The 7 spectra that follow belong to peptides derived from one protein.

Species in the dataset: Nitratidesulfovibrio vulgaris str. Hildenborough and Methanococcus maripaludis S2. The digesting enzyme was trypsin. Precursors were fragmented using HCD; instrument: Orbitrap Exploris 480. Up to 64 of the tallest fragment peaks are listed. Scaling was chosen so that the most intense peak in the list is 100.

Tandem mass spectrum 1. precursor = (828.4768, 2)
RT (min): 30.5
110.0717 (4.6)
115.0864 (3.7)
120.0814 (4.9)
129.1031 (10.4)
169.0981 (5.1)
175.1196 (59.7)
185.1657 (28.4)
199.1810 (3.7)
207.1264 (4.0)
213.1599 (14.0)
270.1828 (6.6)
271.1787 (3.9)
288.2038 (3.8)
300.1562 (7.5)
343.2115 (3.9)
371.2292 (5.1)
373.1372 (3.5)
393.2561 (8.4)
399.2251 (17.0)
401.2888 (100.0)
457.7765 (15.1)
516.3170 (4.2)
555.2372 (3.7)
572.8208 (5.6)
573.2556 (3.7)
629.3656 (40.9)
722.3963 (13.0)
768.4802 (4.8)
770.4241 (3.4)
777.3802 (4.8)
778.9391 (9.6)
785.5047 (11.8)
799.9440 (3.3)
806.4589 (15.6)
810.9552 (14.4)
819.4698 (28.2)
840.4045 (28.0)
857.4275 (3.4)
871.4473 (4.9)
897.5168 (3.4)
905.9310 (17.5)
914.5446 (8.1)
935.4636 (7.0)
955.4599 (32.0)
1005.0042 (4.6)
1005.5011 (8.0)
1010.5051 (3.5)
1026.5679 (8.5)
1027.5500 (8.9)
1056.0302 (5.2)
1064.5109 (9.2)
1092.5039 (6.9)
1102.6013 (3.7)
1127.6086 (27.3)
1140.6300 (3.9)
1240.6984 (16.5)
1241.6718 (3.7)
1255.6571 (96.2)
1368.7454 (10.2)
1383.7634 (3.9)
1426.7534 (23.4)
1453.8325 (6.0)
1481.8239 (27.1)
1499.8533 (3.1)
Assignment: VIGEITEERLDILR
Estimated probability: 99%
Ion assignments: 401.2888 -> y3, 1255.6571 -> b11, 175.1196 -> y1, 629.3656 -> y10^2, 185.1657 -> a2, 819.4698 -> p-H2O^2, 1127.6086 -> y9-NH3, 1481.8239 -> b13, 1426.7534 -> y12-NH3, 399.2251 -> b4, 1240.6984 -> y10-NH3, 457.7765 -> y7^2, 213.1599 -> b2, 722.3963 -> y12^2, 785.5047 -> y6, 1368.7454 -> b12, 778.9391 -> y13^2, 1027.5500 -> b9, 1026.5679 -> y8-NH3, 914.5446 -> y7, 300.1562 -> internal IGE, 270.1828 -> b3, 1453.8325 -> a13, 572.8208 -> y9^2, 371.2292 -> a4, 871.4473 -> b8, 768.4802 -> y6-NH3, 516.3170 -> y4, 271.1787 -> y2-NH3, 1140.6300 -> b10, 288.2038 -> y2, 897.5168 -> y7-NH3, 770.4241 -> y13-NH3^2

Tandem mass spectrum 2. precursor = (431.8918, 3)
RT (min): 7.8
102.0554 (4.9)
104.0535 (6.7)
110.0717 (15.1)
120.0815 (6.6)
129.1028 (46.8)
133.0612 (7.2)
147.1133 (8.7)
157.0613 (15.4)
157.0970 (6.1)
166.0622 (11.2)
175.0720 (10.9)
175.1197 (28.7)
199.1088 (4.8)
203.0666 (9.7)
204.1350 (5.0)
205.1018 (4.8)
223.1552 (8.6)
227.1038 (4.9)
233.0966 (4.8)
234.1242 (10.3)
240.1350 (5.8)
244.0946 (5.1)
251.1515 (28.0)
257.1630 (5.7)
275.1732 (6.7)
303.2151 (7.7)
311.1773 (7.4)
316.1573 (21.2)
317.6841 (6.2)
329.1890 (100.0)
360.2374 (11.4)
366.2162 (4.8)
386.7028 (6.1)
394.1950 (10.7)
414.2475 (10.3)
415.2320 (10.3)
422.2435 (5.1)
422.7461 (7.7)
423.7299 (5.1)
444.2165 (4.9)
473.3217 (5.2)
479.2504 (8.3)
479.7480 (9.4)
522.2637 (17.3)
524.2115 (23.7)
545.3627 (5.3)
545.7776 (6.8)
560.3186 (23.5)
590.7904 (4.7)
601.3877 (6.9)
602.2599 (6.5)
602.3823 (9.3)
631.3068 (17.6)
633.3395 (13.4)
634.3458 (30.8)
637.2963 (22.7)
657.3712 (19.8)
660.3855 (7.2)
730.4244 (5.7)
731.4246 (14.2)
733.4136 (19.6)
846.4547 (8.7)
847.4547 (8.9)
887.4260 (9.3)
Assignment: LHGVDDPEQKR
Estimated probability: 99%
Ion assignments: 329.1890 -> y5^2, 175.1197 -> y1, 251.1515 -> b2, 560.3186 -> y4, 637.2963 -> b6, 657.3712 -> y5, 522.2637 -> b5, 110.0717 -> immonium H, 394.1950 -> y10^3, 414.2475 -> y3-NH3, 887.4260 -> y7, 223.1552 -> a2, 303.2151 -> y2, 386.7028 -> y6^2, 102.0554 -> immonium E, 444.2165 -> y7^2, 590.7904 -> y10^2

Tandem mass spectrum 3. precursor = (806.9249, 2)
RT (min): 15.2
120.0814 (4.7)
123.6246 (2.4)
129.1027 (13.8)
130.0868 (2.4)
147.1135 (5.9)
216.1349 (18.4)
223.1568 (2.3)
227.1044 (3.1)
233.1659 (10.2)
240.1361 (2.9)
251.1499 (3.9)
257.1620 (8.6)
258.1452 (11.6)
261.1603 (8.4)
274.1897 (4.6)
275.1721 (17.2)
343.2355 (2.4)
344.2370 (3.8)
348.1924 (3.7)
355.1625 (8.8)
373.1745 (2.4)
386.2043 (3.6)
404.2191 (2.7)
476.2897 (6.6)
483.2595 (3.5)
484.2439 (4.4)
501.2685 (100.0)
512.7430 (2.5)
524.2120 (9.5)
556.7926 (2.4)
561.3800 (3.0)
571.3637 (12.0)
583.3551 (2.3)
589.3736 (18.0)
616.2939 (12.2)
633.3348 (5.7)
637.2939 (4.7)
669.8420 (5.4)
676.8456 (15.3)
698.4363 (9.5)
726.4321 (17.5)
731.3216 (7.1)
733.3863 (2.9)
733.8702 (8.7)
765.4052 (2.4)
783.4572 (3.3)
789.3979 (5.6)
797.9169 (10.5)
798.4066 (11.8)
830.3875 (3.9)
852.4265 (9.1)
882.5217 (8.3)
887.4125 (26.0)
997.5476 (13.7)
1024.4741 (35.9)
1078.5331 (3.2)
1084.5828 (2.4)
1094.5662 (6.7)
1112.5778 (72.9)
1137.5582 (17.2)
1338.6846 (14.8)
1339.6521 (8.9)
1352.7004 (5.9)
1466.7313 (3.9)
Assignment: FLSKLHGVDDPEQK
Estimated probability: 99%
Ion assignments: 501.2685 -> y4, 1112.5778 -> b10, 1024.4741 -> y9, 887.4125 -> y8, 216.1349 -> internal SK, 589.3736 -> b5, 726.4321 -> b6, 275.1721 -> y2, 1137.5582 -> y10, 676.8456 -> y12^2, 1338.6846 -> b12, 129.1027 -> y1-H2O, 997.5476 -> b9, 616.2939 -> y5, 571.3637 -> b5-H2O, 798.4066 -> p-NH3^2, 258.1452 -> y2-NH3, 797.9169 -> p-H2O^2, 233.1659 -> a2, 698.4363 -> a6, 355.1625 -> internal PEQ, 733.8702 -> b13^2, 257.1620 -> y2-H2O, 261.1603 -> b2, 882.5217 -> b8, 731.3216 -> y6, 1094.5662 -> b10-H2O, 476.2897 -> b4, 1352.7004 -> y12, 147.1135 -> y1, 633.3348 -> y11^2, 669.8420 -> b12^2, 120.0814 -> immonium F, 484.2439 -> y4-NH3, 251.1499 -> internal LH, 830.3875 -> y7, 1466.7313 -> b13, 348.1924 -> b3, 386.2043 -> y3-H2O, 483.2595 -> y4-H2O, 783.4572 -> b7, 227.1044 -> internal PE, 561.3800 -> a5, 733.3863 -> y13^2, 404.2191 -> y3, 512.7430 -> y9^2, 556.7926 -> b10^2, 130.0868 -> y1-NH3, 1084.5828 -> a10, 223.1568 -> internal LH-CO

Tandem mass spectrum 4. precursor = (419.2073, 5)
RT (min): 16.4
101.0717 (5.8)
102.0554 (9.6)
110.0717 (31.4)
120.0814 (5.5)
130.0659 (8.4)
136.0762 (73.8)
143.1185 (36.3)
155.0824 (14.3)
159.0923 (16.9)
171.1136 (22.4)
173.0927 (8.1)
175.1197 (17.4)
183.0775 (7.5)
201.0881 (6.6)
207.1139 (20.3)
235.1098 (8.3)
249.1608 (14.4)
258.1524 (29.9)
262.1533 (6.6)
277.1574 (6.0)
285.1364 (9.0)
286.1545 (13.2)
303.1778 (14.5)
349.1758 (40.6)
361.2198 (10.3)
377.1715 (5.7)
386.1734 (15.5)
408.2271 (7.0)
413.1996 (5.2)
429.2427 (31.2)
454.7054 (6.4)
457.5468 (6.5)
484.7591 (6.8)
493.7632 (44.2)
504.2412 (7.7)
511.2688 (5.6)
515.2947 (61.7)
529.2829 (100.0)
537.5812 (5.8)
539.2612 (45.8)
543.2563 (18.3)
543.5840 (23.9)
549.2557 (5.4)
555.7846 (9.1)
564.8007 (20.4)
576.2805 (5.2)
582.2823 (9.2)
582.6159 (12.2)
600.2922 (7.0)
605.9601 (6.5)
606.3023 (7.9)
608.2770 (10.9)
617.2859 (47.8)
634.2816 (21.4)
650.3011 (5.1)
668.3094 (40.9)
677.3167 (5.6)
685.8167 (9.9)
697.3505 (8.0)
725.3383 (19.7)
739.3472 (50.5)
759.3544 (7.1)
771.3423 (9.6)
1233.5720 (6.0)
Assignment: IYAVQFHPEVHHSEDGAR
Estimated probability: 99%
Ion assignments: 136.0762 -> immonium Y, 617.2859 -> y11^2, 110.0717 -> immonium H, 634.2816 -> y6, 175.1197 -> y1, 386.1734 -> y7^2, 303.1778 -> y3, 249.1608 -> a2, 286.1545 -> y3-NH3, 582.6159 -> y15^3 M+1, 608.2770 -> y11-H2O^2, 685.8167 -> y12^2, 771.3423 -> y7, 102.0554 -> immonium E, 582.2823 -> y15^3, 504.2412 -> y9^2, 759.3544 -> y13^2, 600.2922 -> internal PEVHH, 457.5468 -> y12^3, 605.9601 -> y16^3, 454.7054 -> y8^2, 277.1574 -> b2, 1233.5720 -> y11, 101.0717 -> immonium Q, 377.1715 -> y7-H2O^2, 120.0814 -> immonium F, 549.2557 -> y14^3

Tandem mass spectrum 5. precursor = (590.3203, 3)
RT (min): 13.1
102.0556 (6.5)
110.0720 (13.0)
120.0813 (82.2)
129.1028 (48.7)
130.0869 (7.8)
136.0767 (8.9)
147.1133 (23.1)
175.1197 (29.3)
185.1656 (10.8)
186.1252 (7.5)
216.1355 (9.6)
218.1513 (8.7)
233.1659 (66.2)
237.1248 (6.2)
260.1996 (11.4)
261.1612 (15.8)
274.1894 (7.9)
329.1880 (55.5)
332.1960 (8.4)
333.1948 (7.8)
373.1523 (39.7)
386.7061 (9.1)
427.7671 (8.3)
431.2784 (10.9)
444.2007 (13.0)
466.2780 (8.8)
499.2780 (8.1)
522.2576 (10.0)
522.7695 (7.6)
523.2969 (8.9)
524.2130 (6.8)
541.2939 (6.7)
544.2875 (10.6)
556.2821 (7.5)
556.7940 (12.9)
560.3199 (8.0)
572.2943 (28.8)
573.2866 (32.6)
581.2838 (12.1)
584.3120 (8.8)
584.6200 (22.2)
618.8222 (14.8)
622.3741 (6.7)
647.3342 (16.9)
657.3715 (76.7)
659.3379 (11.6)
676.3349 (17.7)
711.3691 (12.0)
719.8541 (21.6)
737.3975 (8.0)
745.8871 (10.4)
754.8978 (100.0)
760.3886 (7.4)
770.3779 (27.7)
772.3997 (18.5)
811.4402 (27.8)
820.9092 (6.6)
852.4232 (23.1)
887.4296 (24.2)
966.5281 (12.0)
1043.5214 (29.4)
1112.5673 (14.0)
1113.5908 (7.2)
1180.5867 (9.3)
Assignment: FLSKLHGVDDPEQKR
Estimated probability: 99%
Ion assignments: 754.8978 -> y13^2, 120.0813 -> immonium F, 657.3715 -> y5, 233.1659 -> a2, 329.1880 -> y5^2, 1043.5214 -> y9, 175.1197 -> y1, 811.4402 -> y14^2, 887.4296 -> y7, 772.3997 -> y6, 647.3342 -> y11^2, 261.1612 -> b2, 1112.5673 -> b10, 110.0720 -> immonium H, 556.7940 -> b10^2, 711.3691 -> y12^2, 431.2784 -> y3, 745.8871 -> y13-H2O^2, 522.2576 -> y9^2, 216.1355 -> internal SK, 1180.5867 -> y10, 386.7061 -> y6^2, 466.2780 -> internal SKLH, 584.3120 -> p-H2O^3, 499.2780 -> b9^2, 560.3199 -> y4, 541.2939 -> y14^3, 102.0556 -> immonium E

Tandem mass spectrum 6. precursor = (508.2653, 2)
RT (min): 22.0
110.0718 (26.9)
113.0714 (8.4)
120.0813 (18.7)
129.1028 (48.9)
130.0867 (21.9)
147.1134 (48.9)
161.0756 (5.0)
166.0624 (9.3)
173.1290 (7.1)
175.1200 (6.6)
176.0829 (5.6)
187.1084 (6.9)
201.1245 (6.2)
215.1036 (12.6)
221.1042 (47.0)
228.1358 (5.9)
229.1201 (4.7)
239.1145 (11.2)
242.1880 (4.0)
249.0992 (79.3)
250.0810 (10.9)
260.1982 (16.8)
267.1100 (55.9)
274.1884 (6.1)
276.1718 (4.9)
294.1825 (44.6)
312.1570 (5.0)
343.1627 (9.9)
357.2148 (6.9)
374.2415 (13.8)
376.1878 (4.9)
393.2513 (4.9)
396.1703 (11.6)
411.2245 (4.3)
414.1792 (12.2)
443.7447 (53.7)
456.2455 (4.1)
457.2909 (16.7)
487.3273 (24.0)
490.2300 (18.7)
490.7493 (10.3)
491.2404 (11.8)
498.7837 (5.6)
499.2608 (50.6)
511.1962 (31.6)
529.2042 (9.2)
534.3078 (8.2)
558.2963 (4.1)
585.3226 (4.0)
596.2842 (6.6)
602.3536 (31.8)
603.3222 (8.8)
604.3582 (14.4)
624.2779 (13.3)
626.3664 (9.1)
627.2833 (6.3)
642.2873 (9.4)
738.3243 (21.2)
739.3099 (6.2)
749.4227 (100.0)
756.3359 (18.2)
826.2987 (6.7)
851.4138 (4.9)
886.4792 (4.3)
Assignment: EHFDLNLK
Estimated probability: 99%
Ion assignments: 749.4227 -> y6, 249.0992 -> b2-H2O, 267.1100 -> b2, 443.7447 -> y7^2, 499.2608 -> p-H2O^2, 129.1028 -> y1-H2O, 147.1134 -> y1, 602.3536 -> y5, 511.1962 -> b4-H2O, 110.0718 -> immonium H, 487.3273 -> y4, 130.0867 -> y1-NH3, 738.3243 -> b6-H2O, 490.2300 -> internal FDLN, 120.0813 -> immonium F, 756.3359 -> b6, 260.1982 -> y2, 374.2415 -> y3, 624.2779 -> b5-H2O, 414.1792 -> b3, 396.1703 -> b3-H2O, 239.1145 -> a2, 343.1627 -> internal DLN, 642.2873 -> b5, 529.2042 -> b4, 357.2148 -> y3-NH3, 739.3099 -> b6-NH3, 201.1245 -> internal DL-CO, 228.1358 -> internal LN, 851.4138 -> b7-H2O, 376.1878 -> internal FDL, 229.1201 -> internal DL, 886.4792 -> y7, 456.2455 -> internal DLNL, 585.3226 -> y5-NH3, 242.1880 -> y2-H2O

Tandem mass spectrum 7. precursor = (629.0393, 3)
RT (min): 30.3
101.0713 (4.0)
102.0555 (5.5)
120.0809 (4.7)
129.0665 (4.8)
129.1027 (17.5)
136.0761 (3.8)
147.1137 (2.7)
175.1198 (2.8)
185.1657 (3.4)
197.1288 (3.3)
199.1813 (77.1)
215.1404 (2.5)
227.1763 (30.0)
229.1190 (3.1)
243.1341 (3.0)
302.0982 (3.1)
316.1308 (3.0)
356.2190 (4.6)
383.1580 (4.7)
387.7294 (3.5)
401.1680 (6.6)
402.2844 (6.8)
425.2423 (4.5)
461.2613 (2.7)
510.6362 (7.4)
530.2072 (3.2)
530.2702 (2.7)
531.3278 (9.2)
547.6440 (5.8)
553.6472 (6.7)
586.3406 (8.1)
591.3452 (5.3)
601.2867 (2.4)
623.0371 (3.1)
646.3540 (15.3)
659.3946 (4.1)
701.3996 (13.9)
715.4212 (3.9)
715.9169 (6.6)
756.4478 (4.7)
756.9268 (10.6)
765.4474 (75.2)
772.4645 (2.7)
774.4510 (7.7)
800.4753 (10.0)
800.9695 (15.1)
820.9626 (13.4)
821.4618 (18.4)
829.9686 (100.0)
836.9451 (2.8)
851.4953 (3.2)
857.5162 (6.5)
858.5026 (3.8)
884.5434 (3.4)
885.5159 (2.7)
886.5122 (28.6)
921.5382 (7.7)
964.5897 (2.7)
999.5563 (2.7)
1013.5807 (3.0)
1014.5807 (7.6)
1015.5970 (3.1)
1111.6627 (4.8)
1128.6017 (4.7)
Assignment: LIEPLRELFKDEVRK
Estimated probability: 99%
Ion assignments: 829.9686 -> y13^2, 199.1813 -> a2, 765.4474 -> y12^2, 227.1763 -> b2, 886.5122 -> y14^2, 821.4618 -> y13-NH3^2, 129.1027 -> y1-H2O, 646.3540 -> y5, 820.9626 -> y13-H2O^2, 756.9268 -> y12-NH3^2, 531.3278 -> y4, 774.4510 -> y6, 510.6362 -> y12^3, 402.2844 -> y3, 553.6472 -> y13^3, 102.0555 -> immonium E, 591.3452 -> y14^3, 1111.6627 -> b9, 120.0809 -> immonium F, 756.4478 -> internal PLRELF, 356.2190 -> b3, 387.7294 -> y6^2, 851.4953 -> b7, 229.1190 -> internal EV, 623.0371 -> p-H2O^3, 243.1341 -> internal IE, 964.5897 -> b8, 461.2613 -> y7^2, 147.1137 -> y1, 215.1404 -> internal IE-CO

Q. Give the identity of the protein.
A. GMP synthase [glutamine-hydrolyzing] (guaA, Q72D86, Nitratidesulfovibrio vulgaris).

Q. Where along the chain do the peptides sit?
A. IYAVQFHPEVHHSEDGAR (166-183), EHFDLNLK (270-277), FLSKLHGVDDPEQK (285-298), FLSKLHGVDDPEQKR (285-299), LHGVDDPEQKR (289-299), LIEPLRELFKDEVRK (362-376), VIGEITEERLDILR (402-415).

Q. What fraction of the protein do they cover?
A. The sequence coverage is 70 of 515 residues, equal to 14%.